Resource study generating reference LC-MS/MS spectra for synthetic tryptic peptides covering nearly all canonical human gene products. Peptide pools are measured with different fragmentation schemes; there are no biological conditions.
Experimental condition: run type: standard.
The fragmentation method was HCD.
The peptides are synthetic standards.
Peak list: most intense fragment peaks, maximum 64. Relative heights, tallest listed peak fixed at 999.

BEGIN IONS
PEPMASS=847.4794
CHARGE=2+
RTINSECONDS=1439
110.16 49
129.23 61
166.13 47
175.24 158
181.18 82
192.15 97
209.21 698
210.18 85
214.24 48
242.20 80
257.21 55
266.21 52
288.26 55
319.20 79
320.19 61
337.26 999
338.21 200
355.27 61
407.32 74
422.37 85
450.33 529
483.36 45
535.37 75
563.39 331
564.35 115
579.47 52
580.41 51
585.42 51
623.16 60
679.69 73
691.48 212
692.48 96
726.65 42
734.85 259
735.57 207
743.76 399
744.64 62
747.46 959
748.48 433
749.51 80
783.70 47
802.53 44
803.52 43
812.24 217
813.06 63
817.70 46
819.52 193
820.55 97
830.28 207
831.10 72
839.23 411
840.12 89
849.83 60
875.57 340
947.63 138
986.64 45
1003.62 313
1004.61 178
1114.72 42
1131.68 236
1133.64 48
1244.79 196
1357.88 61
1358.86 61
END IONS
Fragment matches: no assignments
Hits:
- AHQILQQKPAQYLR (60%)
- anything else (40%)